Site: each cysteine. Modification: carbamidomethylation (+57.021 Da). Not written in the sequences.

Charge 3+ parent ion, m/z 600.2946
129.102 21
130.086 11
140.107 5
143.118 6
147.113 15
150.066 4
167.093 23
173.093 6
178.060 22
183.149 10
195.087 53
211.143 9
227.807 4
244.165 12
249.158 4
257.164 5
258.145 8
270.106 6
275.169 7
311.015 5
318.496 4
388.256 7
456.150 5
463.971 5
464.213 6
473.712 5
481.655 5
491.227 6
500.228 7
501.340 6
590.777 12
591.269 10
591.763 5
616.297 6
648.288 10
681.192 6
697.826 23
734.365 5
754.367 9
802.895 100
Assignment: GHPIVEEAGFENMRGR
Estimated probability: 90%
Modifications: none
Mass error: +2.2 ppm
Share of listed intensity explained: 51%
Bonds covered: 4 of 15
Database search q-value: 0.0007
Organism: Bacillus atrophaeus
Observed mass: 1797.862 Da
Order not shown by the fragments: G1-H2, E6-R16
Ions assigned: y11++ (648.288) | y12++ (697.826) | y13++ (754.367) | y14++ (802.895) | b2+ (195.087) | y5-NH3+ (616.297) | a2+ (167.093) | internal PI-CO (183.149) | internal PI (211.143)

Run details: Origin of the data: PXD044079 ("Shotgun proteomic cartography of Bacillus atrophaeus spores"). Sample source (organism): Bacillus atrophaeus ATCC 9372. Protease: trypsin. Measured on Q Exactive HF.